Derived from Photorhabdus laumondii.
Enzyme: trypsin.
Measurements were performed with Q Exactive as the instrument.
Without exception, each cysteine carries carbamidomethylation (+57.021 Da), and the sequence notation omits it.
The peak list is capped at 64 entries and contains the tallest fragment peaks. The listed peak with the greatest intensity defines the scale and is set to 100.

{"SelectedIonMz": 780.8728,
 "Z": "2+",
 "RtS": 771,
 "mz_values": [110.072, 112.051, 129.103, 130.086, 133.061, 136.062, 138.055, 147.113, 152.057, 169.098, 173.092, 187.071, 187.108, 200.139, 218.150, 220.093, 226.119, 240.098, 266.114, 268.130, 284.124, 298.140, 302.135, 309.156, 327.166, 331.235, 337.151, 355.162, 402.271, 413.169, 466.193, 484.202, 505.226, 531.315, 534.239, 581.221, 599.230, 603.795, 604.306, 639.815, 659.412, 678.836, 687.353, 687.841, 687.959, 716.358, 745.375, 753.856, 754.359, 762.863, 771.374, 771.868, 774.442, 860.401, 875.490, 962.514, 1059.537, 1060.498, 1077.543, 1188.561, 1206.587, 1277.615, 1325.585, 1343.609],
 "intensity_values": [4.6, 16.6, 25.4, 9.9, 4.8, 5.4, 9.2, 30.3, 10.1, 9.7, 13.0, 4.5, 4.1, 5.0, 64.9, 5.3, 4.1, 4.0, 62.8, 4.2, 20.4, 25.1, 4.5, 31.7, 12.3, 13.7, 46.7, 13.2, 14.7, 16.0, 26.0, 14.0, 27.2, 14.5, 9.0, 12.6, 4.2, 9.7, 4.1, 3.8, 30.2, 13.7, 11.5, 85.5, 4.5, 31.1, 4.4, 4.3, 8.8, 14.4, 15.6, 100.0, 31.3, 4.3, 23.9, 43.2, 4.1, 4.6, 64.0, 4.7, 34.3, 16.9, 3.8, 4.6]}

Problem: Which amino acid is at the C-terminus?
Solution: Lysine, symbol K.

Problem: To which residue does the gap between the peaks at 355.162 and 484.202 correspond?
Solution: The separation is 129.040, consistent with glutamate (E) at residue mass 129.043.

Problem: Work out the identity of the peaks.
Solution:
- 147.113: y1+
- 218.150: y2+
- 331.235: y3+
- 402.271: y4+
- 531.315: y5+
- 659.412: y6+
- 774.442: y7+
- 875.490: y8+
- 962.514: y9+
- 1077.543: y10+
- 1206.587: y11+
- 603.795: y11++
- 1277.615: y12+
- 687.841: y13++
- 716.358: y14++
- 187.071: b2+
- 284.124: b3+
- 355.162: b4+
- 484.202: b5+
- 599.230: b6+
- 1343.609: b13+
- 129.103: y1-H2O+
- 130.086: y1-NH3+
- 200.139: y2-H2O+
- 1059.537: y10-H2O+
- 678.836: y13-H2O++
- 266.114: b3-H2O+
- 337.151: b4-H2O+
- 466.193: b5-H2O+
- 581.221: b6-H2O+
- 1325.585: b13-H2O+
- 327.166: a4+
- 771.868: parent-H2O++
- 169.098: int. PA
- 226.119: int. GPA
- 298.140: int. PAE
- 413.169: int. PAED
- 604.306: y11++ 13C

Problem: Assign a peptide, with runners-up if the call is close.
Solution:
- EGPAEDSTN(deam)KEAIAK [99%]

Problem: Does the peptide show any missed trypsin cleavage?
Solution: Total missed: 1 (after K10).

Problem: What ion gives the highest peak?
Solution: It is parent-H2O++ at m/z 771.868: the whole peptide after loss of water.